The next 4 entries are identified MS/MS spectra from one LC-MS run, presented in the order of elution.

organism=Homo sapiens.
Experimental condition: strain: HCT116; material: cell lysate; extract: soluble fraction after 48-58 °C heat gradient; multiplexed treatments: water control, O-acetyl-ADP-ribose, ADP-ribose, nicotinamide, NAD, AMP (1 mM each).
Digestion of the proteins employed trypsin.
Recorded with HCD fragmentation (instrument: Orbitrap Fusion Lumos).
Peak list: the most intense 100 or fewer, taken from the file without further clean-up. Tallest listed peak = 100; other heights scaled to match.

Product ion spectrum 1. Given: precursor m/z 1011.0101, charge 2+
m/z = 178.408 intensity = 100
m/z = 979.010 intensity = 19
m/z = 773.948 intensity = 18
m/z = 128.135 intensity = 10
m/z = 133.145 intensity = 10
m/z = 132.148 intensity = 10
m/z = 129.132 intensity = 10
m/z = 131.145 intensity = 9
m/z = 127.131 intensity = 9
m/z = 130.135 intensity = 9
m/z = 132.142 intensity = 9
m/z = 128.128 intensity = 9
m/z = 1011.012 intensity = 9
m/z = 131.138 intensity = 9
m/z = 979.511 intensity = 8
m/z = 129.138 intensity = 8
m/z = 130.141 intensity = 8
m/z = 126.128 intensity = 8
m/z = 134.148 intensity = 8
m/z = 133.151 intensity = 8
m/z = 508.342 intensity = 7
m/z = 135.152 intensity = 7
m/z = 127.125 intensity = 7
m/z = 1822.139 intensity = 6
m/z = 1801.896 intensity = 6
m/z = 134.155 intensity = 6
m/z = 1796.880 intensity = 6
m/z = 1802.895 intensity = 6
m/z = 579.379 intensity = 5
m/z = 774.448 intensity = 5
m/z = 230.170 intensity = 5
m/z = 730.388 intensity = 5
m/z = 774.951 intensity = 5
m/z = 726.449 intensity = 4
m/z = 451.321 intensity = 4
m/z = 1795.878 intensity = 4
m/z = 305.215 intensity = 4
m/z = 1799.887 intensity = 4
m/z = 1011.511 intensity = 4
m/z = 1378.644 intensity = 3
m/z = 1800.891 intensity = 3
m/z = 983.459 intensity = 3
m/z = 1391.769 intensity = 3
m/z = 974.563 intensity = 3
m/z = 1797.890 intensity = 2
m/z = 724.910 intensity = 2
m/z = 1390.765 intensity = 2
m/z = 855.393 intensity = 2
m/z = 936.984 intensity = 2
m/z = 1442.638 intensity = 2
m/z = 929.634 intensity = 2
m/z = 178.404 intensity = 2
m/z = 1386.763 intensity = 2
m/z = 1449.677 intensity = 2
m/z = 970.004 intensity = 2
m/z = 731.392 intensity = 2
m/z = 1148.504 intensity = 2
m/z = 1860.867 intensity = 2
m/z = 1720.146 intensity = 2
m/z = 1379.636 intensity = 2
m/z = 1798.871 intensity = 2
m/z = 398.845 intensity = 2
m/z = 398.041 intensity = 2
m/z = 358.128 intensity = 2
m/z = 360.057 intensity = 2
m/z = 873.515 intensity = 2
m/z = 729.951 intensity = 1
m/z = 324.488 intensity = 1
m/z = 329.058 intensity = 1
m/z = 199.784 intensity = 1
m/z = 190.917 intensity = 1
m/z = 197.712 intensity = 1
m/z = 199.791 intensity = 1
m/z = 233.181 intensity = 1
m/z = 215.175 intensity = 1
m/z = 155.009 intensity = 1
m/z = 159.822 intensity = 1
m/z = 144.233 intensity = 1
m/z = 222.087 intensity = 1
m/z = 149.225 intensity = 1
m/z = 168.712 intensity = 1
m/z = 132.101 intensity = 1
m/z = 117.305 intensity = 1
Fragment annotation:
  979.010 p-64^2
  128.135 reporter ion
  133.145 reporter ion
  132.148 reporter ion
  129.132 reporter ion
  131.145 reporter ion
  127.131 reporter ion
  130.135 reporter ion
  132.142 reporter ion
  128.128 reporter ion
  1011.012 p^2
  131.138 reporter ion
  979.511 p-64^2 isotope
  129.138 reporter ion
  130.141 reporter ion
  126.128 reporter ion
  134.148 reporter ion
  133.151 reporter ion
  508.342 y2
  135.152 reporter ion
  127.125 reporter ion
  134.155 reporter ion
  579.379 y3
  726.449 y4
  451.321 y1
  305.215 cleaved tag
  1011.511 p^2 isotope
  1378.644 b9-64
  983.459 b6-64
  974.563 y6
  1442.638 b9
  1449.677 b10-64
  1148.504 b7
  1379.636 b9-64 isotope
  873.515 y5
Possible identities:
#1 [TMTpro]-SM[Oxidation]C[Carbamidomethyl]GYQTFFAGK[TMTpro] (90%)
Molecular formula: C78[13C]14H139N17[15N]4O25S2; Calculated mass: 2020.0044 Da; Mass error: +0.6 ppm; Intensity explained: 51%; Neutral mass: 2020.006 Da

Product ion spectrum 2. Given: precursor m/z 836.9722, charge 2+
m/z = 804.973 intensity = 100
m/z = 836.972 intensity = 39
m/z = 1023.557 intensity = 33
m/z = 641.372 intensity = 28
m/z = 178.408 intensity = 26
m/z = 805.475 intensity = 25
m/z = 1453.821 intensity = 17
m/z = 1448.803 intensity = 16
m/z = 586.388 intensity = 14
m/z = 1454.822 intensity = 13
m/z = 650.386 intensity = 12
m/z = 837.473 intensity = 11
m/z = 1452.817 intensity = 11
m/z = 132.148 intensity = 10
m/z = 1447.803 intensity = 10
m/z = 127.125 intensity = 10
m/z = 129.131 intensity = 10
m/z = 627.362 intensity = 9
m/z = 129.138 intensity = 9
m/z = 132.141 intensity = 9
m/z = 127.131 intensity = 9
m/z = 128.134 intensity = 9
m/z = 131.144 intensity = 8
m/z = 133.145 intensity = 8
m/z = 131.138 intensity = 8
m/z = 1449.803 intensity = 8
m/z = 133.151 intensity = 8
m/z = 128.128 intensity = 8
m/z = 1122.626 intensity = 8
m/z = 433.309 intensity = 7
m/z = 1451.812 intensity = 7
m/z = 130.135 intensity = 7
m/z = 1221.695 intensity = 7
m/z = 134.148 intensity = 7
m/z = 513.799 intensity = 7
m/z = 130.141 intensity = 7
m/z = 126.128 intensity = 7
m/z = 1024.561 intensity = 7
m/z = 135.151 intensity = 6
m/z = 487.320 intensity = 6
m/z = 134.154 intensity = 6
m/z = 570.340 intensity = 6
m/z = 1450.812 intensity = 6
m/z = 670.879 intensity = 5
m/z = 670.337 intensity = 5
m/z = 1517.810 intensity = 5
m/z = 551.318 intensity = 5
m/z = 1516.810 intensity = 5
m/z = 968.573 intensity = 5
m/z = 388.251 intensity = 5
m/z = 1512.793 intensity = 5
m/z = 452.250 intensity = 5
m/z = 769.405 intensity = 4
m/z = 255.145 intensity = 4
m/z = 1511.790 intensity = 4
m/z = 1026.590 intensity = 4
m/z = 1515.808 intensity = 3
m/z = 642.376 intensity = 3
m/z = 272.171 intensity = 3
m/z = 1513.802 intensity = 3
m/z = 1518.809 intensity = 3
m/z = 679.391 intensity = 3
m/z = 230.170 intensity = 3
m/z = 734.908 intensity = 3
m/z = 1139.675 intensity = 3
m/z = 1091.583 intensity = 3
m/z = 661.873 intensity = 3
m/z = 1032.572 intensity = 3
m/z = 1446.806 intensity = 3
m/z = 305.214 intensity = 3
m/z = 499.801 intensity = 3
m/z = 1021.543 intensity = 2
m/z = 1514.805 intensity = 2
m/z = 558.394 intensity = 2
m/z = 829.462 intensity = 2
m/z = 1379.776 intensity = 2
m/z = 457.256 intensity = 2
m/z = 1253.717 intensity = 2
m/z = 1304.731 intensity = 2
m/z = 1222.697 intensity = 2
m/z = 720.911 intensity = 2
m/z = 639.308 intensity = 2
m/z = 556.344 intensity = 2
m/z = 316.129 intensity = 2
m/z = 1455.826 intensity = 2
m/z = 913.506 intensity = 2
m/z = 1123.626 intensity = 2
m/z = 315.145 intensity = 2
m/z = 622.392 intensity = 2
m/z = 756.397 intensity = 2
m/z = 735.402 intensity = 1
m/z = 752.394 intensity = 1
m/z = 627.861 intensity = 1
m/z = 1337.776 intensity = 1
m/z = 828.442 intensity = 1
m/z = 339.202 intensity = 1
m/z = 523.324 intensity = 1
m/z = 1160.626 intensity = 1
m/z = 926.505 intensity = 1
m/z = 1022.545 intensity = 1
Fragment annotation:
  804.973 p-64^2
  836.972 p^2
  1023.557 y10
  641.372 y6
  805.475 p-64^2 isotope
  586.388 b3-64
  650.386 b3
  837.473 p^2 isotope
  132.148 reporter ion
  127.125 reporter ion
  129.131 reporter ion
  129.138 reporter ion
  132.141 reporter ion
  127.131 reporter ion
  128.134 reporter ion
  131.144 reporter ion
  133.145 reporter ion
  131.138 reporter ion
  133.151 reporter ion
  128.128 reporter ion
  1122.626 y11
  130.135 reporter ion
  1221.695 y12
  134.148 reporter ion
  130.141 reporter ion
  126.128 reporter ion
  1024.561 y10 isotope
  135.151 reporter ion
  487.320 b2-64
  134.154 reporter ion
  551.318 b2
  968.573 b7-64
  452.250 b1
  255.145 y2-17
  642.376 y6 isotope
  272.171 y2
  1032.572 b7
  305.214 cleaved tag
  1222.697 y12 isotope
  1123.626 y11 isotope
  622.392 a3
  756.397 y7
  1337.776 b11-64
  339.202 int QIP
  523.324 a2
  1160.626 b9
  926.505 y9
Possible identities:
#1 [TMTpro]-M[Oxidation]VVPGLDGAQIPR (99%)
Molecular formula: C67[13C]7H126N18[15N]2O21S; Calculated mass: 1671.9303 Da; Mass error: -0.3 ppm; Intensity explained: 65%; Neutral mass: 1671.930 Da

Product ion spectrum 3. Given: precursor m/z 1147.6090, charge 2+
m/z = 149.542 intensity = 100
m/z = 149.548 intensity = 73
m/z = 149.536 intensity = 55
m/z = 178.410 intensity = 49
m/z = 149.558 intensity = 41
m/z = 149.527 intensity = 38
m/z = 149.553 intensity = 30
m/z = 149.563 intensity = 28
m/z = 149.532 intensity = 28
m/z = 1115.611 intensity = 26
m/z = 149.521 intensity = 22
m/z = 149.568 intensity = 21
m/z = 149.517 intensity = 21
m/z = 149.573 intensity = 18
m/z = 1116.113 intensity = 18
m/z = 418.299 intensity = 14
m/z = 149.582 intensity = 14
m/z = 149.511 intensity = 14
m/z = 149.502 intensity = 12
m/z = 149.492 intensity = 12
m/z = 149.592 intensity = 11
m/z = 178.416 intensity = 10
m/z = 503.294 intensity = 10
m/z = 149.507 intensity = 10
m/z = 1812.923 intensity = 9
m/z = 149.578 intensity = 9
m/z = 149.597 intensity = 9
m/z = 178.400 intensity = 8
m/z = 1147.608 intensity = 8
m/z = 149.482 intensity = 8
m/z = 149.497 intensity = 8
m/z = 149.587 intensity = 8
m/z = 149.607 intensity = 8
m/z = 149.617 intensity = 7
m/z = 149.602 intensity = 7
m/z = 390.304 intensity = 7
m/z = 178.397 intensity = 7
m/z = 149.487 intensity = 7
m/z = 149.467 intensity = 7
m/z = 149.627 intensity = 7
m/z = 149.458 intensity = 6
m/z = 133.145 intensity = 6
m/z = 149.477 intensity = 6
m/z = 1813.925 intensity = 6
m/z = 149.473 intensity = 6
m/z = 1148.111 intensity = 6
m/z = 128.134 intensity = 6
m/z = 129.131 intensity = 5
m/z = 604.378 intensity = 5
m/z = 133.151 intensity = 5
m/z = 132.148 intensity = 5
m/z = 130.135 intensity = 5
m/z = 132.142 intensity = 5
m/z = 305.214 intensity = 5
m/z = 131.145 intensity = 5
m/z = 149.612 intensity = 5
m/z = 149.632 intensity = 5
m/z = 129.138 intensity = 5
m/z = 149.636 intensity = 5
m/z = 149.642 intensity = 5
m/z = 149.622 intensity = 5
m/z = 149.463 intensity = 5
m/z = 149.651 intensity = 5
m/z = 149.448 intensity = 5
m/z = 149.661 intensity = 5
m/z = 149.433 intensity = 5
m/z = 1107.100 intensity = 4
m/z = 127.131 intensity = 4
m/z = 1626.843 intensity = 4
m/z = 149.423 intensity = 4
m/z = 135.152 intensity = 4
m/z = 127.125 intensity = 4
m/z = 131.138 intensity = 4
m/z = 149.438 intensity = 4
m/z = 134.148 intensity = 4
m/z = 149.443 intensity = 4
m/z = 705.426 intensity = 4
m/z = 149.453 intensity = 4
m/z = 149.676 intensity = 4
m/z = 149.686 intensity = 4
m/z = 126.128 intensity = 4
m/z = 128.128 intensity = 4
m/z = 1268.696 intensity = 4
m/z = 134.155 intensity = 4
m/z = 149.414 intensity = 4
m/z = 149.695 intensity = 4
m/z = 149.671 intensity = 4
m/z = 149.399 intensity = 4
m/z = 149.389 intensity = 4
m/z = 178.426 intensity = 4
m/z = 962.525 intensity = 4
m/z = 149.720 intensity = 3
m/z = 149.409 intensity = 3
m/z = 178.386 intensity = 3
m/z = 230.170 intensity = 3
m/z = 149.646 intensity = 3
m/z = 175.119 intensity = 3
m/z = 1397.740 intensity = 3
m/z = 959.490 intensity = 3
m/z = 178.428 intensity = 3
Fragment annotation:
  1115.611 p-64^2
  1116.113 p-64^2 isotope
  418.299 b1
  503.294 y4
  1812.923 y15-64
  1147.608 p^2
  390.304 a1
  133.145 reporter ion
  1813.925 y15-64 isotope
  1148.111 p^2 isotope
  128.134 reporter ion
  129.131 reporter ion
  604.378 b2
  133.151 reporter ion
  132.148 reporter ion
  130.135 reporter ion
  132.142 reporter ion
  305.214 cleaved tag
  131.145 reporter ion
  129.138 reporter ion
  127.131 reporter ion
  1626.843 y14-64
  135.152 reporter ion
  127.125 reporter ion
  131.138 reporter ion
  134.148 reporter ion
  705.426 b3
  126.128 reporter ion
  128.128 reporter ion
  1268.696 y11-64
  134.155 reporter ion
  962.525 b5
  175.119 y1
  1397.740 y12-64
  959.490 y8
Possible identities:
#1 [TMTpro]-IWTQEM[Oxidation]LLQVNDQSLR (90%)
Molecular formula: C94[13C]7H165N25[15N]2O31S; Calculated mass: 2293.2061 Da; Mass error: -1.2 ppm; Intensity explained: 21%; Neutral mass: 2293.203 Da

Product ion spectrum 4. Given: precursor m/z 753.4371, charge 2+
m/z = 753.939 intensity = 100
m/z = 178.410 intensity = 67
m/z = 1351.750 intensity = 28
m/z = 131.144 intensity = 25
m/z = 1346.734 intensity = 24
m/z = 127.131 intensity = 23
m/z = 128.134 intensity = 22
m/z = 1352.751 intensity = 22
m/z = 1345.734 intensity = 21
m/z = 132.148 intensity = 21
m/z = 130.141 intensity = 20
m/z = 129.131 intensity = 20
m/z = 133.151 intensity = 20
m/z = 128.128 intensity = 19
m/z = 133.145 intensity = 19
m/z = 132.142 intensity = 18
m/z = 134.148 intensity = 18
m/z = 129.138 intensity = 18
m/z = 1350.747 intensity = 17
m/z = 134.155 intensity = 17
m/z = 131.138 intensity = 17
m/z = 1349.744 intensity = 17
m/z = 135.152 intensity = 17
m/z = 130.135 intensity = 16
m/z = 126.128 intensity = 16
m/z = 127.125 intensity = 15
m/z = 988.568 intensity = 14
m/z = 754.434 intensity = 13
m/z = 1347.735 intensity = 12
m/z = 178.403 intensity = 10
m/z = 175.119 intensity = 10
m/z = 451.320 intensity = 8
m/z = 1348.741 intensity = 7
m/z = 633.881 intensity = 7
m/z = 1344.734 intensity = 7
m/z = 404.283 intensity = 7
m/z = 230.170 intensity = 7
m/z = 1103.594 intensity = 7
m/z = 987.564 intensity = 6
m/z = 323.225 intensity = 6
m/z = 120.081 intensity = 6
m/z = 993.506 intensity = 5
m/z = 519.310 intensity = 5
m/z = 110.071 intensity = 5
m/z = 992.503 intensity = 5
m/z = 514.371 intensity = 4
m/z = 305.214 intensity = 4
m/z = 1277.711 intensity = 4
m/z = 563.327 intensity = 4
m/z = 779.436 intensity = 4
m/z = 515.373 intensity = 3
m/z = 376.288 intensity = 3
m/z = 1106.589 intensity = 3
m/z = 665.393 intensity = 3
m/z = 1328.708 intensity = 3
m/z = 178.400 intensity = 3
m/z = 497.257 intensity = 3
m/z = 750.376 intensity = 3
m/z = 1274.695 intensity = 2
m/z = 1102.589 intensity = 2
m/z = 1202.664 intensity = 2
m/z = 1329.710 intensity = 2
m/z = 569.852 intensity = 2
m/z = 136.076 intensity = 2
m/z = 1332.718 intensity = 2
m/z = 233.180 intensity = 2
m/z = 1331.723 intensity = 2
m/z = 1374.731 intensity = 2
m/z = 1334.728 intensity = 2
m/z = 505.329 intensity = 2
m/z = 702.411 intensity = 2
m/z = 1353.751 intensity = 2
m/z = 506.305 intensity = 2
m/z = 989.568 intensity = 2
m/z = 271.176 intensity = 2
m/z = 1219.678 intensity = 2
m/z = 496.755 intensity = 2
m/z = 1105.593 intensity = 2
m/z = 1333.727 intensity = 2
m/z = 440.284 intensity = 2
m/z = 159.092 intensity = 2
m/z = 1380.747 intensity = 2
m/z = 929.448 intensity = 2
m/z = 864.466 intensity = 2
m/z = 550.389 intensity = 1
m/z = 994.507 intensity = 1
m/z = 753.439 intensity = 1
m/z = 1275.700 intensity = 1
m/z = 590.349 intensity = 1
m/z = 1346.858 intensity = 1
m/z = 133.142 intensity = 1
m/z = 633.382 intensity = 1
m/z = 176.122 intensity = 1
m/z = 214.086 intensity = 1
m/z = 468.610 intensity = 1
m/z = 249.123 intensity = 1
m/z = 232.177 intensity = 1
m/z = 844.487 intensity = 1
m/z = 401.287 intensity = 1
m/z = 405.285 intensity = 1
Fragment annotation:
  131.144 reporter ion
  127.131 reporter ion
  128.134 reporter ion
  132.148 reporter ion
  130.141 reporter ion
  129.131 reporter ion
  133.151 reporter ion
  128.128 reporter ion
  133.145 reporter ion
  132.142 reporter ion
  134.148 reporter ion
  129.138 reporter ion
  134.155 reporter ion
  131.138 reporter ion
  135.152 reporter ion
  130.135 reporter ion
  126.128 reporter ion
  127.125 reporter ion
  175.119 y1
  404.283 b1
  987.564 y8
  993.506 b6 isotope
  519.310 b2
  992.503 b6
  514.371 y4
  305.214 cleaved tag
  515.373 y4 isotope
  376.288 a1
  750.376 b4
  1102.589 y9
  271.176 y2-17
  1105.593 b7
  994.507 b6 2nd isotope
  753.439 p^2
  590.349 b3
  133.142 reporter ion
  176.122 y1 isotope
  401.287 y3
  405.285 b1 isotope
Possible identities:
#1 [TMTpro]-VDAC[Carbamidomethyl]LELLIR (90%)
Molecular formula: C60[13C]7H117N15[15N]2O19S; Calculated mass: 1504.8608 Da; Mass error: -0.8 ppm; Intensity explained: 46%; Neutral mass: 1504.860 Da